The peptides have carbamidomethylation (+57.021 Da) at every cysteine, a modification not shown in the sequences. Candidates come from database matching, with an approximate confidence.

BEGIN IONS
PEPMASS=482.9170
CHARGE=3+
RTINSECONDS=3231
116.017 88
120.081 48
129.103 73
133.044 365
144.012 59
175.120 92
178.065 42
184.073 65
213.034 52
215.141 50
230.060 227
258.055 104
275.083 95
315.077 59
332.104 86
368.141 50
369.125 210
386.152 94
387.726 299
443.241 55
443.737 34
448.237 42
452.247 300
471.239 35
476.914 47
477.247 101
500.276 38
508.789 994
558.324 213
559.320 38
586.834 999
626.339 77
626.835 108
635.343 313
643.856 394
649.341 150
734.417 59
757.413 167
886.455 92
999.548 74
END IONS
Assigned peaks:
- 175.120: y1 +R
- 448.237: y3 +IC
- 387.726: y6++ +GIR
- 452.247: y7++ +E
- 508.789: y8++ +L
- 558.324: y9++ +V
- 586.834: y10++ +G
- 643.856: y11++ +N
- 275.083: b2 +CN
- 332.104: b3 +G
- 757.413: y6-NH3
- 886.455: y7-NH3
- 443.241: y7-H2O++
- 443.737: y7-NH3++
- 999.548: y8-NH3
- 500.276: y8-NH3++
- 635.343: y11-NH3++
- 258.055: b2-NH3
- 315.077: b3-NH3
- 133.044: a1
- 476.914: parent-H2O+++
Rank 1: CNGVLEGIRICR
Conf.: very strong, 99%
Elemental formula: C58H103N21O18S2 | Monoisotopic mass: 1445.7231 Da | Error: +4.2 ppm | Backbone bonds with an ion: 8 of 11 | Precursor neutral mass: 1445.729 Da | Order not shown by the fragments: G7-R9, I10-C11

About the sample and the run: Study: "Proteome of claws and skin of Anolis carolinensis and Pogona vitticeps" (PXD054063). Species in the dataset: Anolis carolinensis and Pogona vitticeps. Tissue lysed in urea/thiourea/CHAPSO/DTT at 70 °C, homogenized, reduced, alkylated, SP3 bead cleanup, trypsin/LysC digestion, SPE; nano-LC Ultimate 3000 with Orbitrap Exploris 480 and FAIMS. Conditions of this sample: material: back skin. The enzyme used for digestion was trypsin. Instrument: Orbitrap Exploris 480; fragmentation: HCD.